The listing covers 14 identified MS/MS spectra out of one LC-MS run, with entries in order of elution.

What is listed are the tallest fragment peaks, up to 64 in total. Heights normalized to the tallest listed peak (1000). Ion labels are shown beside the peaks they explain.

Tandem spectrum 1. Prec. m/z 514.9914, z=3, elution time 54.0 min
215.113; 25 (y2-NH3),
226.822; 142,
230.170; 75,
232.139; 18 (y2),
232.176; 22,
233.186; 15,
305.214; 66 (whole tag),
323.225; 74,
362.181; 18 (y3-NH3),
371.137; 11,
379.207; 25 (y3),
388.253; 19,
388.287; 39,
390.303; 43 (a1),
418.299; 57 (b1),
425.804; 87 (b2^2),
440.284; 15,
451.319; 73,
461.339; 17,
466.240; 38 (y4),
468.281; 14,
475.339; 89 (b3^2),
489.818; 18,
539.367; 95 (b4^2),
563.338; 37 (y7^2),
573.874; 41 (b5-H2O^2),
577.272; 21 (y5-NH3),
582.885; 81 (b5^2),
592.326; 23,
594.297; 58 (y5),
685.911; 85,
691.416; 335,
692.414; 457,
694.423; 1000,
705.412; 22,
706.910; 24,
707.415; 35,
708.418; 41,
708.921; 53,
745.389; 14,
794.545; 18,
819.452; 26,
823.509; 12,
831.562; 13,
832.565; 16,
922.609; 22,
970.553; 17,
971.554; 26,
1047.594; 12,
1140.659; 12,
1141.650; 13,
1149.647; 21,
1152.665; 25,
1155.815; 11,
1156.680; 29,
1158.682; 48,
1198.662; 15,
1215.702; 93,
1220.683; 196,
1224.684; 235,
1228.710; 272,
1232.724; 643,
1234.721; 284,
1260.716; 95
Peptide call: [TMTpro]-IK[TMTpro]VQSFGR
Est. probability: 0.90
Runners-up: n/a
Share of listed intensity explained: 14%
Measured neutral mass: 1541.952 Da

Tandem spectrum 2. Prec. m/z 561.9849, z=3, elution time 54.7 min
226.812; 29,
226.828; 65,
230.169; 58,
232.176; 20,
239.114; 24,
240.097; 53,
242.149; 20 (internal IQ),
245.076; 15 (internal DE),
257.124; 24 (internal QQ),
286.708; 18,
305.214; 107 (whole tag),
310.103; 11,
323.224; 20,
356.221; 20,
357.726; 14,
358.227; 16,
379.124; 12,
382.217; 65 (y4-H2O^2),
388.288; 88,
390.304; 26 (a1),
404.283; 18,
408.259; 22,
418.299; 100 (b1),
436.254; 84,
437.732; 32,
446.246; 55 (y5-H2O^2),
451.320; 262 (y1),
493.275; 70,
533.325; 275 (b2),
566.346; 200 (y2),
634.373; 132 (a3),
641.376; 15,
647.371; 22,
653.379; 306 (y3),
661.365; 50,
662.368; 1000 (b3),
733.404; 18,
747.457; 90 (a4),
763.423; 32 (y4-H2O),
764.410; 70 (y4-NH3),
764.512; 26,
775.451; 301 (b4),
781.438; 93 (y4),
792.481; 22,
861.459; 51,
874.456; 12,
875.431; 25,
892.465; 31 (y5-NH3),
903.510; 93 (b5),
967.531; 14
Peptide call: [TMTpro]-LDEIQQSDK[TMTpro]
Est. probability: 0.99
Runners-up: n/a
Share of listed intensity explained: 78%
Measured neutral mass: 1682.933 Da

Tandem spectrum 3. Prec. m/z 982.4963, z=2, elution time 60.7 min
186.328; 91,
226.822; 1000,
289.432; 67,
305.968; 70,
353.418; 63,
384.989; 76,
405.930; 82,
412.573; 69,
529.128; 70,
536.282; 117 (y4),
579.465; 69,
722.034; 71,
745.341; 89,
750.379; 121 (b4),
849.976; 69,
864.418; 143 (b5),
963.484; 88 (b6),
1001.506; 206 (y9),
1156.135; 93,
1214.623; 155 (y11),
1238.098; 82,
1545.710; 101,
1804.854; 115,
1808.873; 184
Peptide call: [TMTpro]-SGWDNVPAPAEPTYR
Est. probability: 0.90
Runners-up: n/a
Share of listed intensity explained: 25%
Measured neutral mass: 1962.978 Da

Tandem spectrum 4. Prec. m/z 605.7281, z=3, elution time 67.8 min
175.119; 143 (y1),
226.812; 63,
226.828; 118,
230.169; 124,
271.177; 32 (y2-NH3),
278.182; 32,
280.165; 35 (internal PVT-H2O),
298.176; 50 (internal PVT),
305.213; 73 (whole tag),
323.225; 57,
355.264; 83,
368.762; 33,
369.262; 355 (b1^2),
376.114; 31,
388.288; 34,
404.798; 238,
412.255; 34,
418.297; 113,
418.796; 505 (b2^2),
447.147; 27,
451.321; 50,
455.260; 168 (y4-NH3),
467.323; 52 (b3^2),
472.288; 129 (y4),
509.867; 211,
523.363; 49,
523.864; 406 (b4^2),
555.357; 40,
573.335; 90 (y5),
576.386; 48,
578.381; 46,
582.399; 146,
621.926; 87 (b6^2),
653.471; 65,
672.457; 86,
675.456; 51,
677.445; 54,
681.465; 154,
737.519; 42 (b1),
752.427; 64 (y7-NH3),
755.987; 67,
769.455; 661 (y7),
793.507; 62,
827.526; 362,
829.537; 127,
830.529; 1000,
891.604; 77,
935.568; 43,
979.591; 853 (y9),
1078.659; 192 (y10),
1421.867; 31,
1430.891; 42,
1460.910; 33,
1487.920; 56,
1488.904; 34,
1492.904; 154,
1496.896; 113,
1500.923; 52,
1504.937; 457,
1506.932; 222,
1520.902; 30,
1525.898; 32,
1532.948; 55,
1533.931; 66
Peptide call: [TMTpro]-K[TMTpro]VPLPVTPSLR
Est. probability: 0.99
Runners-up: n/a
Share of listed intensity explained: 44%
Measured neutral mass: 1814.162 Da

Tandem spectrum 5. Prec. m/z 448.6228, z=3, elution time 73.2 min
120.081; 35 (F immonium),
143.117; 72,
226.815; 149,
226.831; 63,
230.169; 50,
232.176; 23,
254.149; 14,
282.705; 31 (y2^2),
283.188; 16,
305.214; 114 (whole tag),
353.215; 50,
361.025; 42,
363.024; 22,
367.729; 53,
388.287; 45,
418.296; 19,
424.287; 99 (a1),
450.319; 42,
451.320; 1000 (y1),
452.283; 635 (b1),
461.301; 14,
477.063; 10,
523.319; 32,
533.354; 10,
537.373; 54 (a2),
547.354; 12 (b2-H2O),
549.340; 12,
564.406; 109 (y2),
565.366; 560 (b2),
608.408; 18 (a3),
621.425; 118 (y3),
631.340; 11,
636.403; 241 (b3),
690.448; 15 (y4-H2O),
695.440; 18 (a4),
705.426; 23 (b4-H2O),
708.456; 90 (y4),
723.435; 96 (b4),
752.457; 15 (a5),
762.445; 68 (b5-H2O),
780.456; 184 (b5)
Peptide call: [TMTpro]-FLASGLK[TMTpro]
Est. probability: 0.99
Runners-up: n/a
Share of listed intensity explained: 82%
Measured neutral mass: 1342.847 Da

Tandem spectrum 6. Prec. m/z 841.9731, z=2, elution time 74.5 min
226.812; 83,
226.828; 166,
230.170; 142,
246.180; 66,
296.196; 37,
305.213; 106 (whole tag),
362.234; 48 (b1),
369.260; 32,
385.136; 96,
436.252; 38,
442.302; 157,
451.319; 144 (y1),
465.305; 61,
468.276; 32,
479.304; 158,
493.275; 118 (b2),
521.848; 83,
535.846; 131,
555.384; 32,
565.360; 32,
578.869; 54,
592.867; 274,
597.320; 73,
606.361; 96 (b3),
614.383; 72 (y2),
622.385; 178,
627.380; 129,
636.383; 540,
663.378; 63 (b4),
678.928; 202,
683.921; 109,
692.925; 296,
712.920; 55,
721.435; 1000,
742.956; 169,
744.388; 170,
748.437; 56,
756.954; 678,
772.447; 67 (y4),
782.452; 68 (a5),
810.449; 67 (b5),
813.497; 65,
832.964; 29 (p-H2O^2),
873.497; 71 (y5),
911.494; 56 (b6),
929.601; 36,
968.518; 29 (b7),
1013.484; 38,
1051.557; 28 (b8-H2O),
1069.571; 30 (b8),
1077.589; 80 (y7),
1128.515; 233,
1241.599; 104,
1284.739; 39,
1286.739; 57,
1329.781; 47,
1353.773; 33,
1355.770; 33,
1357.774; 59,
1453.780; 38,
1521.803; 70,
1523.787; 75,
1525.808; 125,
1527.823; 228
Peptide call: [TMTpro]-GMLGFTGTYK[TMTpro]
Est. probability: 0.90
Runners-up: n/a
Share of listed intensity explained: 15%
Measured neutral mass: 1681.932 Da

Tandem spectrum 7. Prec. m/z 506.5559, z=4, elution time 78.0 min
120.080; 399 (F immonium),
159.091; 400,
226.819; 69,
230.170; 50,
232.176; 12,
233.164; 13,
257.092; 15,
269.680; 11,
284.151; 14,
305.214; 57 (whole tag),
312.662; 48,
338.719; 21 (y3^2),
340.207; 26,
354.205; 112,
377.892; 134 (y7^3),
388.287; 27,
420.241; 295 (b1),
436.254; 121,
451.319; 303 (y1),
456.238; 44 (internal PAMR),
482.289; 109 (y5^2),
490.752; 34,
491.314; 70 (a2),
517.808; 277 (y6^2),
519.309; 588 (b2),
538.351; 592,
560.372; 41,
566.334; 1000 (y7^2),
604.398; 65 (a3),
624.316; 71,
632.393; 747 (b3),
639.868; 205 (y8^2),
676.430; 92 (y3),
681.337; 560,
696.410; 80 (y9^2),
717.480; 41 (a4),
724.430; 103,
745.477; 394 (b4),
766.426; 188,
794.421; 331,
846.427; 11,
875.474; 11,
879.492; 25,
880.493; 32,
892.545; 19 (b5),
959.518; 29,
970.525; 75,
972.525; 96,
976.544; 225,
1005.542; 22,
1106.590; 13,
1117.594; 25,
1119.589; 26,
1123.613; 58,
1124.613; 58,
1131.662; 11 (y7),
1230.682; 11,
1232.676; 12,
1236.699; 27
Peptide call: [TMTpro]-DVILFPAMRPQK[TMTpro]
Est. probability: 0.99
Runners-up: n/a
Share of listed intensity explained: 58%
Measured neutral mass: 2022.194 Da
Another precursor seems to contribute: [TMTpro]-MMGGLWSK[TMTpro] [z=3] - y2 538.351, b3 624.316, b4 681.337, y3 724.430, b5 794.421

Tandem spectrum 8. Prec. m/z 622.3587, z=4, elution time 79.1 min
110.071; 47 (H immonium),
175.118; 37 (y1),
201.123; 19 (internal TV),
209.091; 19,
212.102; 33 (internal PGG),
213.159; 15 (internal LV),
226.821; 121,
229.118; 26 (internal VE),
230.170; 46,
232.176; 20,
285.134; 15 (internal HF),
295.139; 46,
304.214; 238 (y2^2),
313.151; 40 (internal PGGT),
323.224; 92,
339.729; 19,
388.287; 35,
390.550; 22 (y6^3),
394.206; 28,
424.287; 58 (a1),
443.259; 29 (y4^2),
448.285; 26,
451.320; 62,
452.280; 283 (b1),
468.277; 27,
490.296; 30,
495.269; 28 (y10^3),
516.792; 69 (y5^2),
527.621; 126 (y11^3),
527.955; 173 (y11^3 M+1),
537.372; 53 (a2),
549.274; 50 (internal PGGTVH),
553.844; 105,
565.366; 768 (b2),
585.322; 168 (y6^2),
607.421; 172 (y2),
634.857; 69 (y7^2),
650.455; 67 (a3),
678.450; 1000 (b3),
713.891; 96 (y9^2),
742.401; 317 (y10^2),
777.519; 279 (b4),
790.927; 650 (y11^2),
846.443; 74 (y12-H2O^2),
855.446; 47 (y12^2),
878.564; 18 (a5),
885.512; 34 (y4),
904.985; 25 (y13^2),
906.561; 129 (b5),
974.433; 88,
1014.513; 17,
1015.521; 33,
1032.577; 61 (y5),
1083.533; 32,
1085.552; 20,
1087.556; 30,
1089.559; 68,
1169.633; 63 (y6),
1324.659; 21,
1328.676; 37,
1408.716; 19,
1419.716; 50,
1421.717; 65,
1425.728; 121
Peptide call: [TMTpro]-FLLVEPGGTVHFYDK[TMTpro]R
Est. probability: 0.99
Runners-up: n/a
Share of listed intensity explained: 81%
Measured neutral mass: 2485.406 Da

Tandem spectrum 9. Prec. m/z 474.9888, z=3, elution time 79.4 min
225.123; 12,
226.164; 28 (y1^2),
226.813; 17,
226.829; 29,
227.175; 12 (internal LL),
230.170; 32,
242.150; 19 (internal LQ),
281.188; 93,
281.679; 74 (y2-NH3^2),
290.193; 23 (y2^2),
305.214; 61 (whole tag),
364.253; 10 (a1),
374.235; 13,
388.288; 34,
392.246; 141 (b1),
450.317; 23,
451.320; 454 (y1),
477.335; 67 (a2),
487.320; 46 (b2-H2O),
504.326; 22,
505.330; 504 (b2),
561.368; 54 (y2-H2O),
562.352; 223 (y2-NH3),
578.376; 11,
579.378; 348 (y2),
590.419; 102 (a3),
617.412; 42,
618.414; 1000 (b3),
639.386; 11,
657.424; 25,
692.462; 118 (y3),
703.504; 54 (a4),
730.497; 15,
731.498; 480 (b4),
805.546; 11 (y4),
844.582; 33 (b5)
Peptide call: [TMTpro]-SLLLLQK[TMTpro]
Est. probability: 0.99
Runners-up: n/a
Share of listed intensity explained: 91%
Measured neutral mass: 1421.945 Da

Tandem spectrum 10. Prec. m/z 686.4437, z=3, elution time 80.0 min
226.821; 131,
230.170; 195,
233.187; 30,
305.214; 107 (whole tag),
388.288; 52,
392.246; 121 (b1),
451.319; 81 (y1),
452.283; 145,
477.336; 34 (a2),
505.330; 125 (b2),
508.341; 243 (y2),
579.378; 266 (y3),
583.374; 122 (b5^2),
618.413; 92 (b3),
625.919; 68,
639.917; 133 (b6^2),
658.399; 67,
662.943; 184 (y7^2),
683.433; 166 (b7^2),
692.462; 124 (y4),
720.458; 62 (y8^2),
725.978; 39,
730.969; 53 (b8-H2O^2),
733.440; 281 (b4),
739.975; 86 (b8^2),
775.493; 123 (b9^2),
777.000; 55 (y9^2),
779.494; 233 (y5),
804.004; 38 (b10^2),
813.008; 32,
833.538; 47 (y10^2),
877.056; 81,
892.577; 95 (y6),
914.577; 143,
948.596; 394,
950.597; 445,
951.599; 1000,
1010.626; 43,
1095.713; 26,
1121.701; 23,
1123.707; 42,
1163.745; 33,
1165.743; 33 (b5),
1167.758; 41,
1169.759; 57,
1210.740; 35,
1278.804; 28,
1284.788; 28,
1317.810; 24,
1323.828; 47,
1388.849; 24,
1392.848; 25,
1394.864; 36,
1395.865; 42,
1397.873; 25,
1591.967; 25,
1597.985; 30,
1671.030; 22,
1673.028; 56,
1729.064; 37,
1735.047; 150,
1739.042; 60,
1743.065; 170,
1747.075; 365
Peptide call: [TMTpro]-SIIDK[TMTpro]LSLAGK[TMTpro]
Est. probability: 0.99
Runners-up: n/a
Share of listed intensity explained: 40%
Measured neutral mass: 2056.309 Da

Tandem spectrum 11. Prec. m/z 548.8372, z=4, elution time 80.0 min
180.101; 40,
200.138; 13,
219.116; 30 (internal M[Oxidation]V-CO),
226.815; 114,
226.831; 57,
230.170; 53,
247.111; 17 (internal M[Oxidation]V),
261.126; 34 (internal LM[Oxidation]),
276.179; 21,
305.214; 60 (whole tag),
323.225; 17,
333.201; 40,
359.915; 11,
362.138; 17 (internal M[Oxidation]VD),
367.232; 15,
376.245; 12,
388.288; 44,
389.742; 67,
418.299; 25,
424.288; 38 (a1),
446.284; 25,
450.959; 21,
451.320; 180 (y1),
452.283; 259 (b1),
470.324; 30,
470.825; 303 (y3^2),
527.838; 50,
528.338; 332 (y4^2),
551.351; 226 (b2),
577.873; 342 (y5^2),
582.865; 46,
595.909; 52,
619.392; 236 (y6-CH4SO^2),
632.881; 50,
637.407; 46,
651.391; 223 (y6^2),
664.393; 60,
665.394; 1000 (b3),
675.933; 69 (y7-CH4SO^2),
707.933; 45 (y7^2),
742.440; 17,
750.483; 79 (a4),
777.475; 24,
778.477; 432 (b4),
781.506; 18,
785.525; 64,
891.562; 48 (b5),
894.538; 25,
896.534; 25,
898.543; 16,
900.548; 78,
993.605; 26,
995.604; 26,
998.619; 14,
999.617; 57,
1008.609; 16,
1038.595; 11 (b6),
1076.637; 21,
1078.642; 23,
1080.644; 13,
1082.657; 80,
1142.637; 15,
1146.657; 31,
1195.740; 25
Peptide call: [TMTpro]-FVNILM[Oxidation]VDGK[TMTpro]K[TMTpro]
Est. probability: 0.99
Runners-up: n/a
Share of listed intensity explained: 72%
Measured neutral mass: 2191.320 Da

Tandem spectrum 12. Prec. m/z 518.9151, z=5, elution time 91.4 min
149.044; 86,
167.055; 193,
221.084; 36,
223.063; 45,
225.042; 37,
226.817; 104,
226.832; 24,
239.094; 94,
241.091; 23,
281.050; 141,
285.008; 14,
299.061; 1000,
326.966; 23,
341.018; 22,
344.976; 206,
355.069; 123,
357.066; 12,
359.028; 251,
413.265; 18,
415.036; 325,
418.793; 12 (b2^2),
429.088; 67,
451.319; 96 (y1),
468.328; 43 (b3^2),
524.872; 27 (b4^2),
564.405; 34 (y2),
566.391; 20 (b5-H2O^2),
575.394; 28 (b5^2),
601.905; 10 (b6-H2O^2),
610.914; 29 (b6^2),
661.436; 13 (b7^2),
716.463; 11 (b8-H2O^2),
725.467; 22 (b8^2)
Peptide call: [TMTpro]-K[TMTpro]VVITATQMLDSMIK[TMTpro]
Est. probability: 0.90
Runners-up: n/a
Share of listed intensity explained: 11%
Measured neutral mass: 2589.539 Da

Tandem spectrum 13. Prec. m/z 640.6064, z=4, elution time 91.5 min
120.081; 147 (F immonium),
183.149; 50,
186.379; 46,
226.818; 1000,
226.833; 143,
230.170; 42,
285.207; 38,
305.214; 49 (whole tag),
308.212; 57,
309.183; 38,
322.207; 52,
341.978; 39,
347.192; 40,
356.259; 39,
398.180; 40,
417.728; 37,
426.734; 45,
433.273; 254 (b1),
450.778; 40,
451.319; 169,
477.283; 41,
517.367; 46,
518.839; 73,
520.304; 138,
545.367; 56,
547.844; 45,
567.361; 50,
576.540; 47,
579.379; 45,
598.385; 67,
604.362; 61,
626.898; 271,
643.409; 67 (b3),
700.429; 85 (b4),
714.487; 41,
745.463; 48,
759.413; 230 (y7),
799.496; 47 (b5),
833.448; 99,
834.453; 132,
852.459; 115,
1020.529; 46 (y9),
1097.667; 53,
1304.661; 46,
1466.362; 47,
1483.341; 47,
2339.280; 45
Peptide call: [TMTpro]-QPIGVTAAITPWNFPAAMITR
Est. probability: 0.90
Runners-up: n/a
Share of listed intensity explained: 21%
Measured neutral mass: 2558.396 Da

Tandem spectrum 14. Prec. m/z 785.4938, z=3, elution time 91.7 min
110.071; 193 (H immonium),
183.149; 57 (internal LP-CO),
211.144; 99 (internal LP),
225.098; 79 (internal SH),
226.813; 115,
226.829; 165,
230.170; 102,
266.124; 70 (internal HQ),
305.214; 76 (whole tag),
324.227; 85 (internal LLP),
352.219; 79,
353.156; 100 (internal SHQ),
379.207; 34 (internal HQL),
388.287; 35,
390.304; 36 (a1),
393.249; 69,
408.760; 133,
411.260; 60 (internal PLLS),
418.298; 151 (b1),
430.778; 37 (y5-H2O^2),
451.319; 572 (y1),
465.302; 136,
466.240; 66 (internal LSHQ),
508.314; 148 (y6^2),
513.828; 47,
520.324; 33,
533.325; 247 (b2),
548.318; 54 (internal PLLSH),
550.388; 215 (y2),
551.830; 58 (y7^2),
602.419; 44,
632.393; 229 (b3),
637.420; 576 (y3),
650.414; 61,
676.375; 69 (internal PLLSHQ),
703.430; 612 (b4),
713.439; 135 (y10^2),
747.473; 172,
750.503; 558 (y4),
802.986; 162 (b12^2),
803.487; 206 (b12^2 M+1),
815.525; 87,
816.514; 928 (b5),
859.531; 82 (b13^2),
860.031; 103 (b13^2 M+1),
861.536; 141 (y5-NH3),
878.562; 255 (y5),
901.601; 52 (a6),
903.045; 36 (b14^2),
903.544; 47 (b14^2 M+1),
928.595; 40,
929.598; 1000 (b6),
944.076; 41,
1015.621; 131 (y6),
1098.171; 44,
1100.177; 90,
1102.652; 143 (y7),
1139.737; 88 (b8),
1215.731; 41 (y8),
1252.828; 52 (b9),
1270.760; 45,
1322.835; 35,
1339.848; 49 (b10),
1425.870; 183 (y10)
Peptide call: [TMTpro]-LDVALLPLLSHQLSVK[TMTpro]
Est. probability: 0.99
Runners-up: n/a
Share of listed intensity explained: 84%
Measured neutral mass: 2353.460 Da

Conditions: The peptides result from digestion with trypsin. Instrument: Orbitrap Fusion Lumos.